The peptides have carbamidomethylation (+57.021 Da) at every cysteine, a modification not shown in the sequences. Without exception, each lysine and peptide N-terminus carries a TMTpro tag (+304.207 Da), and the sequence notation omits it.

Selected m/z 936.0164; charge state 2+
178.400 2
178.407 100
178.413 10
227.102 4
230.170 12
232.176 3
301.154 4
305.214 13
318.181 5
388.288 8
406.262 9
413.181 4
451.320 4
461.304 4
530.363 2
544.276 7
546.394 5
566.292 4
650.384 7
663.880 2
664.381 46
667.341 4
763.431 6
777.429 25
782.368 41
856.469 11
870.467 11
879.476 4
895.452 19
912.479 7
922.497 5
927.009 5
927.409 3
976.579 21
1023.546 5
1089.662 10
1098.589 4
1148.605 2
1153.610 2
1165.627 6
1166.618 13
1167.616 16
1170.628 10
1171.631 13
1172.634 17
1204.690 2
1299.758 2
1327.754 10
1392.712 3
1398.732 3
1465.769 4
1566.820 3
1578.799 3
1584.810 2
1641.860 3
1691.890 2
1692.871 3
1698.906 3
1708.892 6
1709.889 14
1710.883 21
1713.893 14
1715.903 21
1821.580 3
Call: TCTDIKPEWL
Probability correct: 99%
Alternative assignments: -
Theoretical neutral mass: 1870.0156 Da
Backbone bonds with an ion: 8 of 9
Source protein: ATP-dependent RNA helicase DHX15 (DHX15, O43143)
Species: Homo sapiens
Measured neutral mass: 1870.018 Da
Termini: one end was not made by the enzyme
Residues the ladder does not order: P7-E8
Interpreted peaks: 664.381 [b6++], 782.368 [b4], 777.429 [b8++], 976.579 [y5], 895.452 [b5], 305.214 [intact tag], 870.467 [b9++], 1327.754 [b6], 1089.662 [y6], 406.262 [b1], 544.276 [y4], 927.009 [precursor-H2O++], 318.181 [y2], 1465.769 [y9], 566.292 [b2], 413.181 [internal PEW], 667.341 [b3], 1204.690 [y7], 1299.758 [a6]

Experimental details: The sample derives from Homo sapiens. Sample details: strain: HCT116; material: cell lysate; extract: soluble fraction after 48-58 °C heat gradient; multiplexed treatments: water control, O-acetyl-ADP-ribose, ADP-ribose, nicotinamide, NAD, AMP (1 mM each). Proteins were cut into peptides with trypsin. The instrument in this experiment was Orbitrap Fusion Lumos; ions were fragmented by HCD.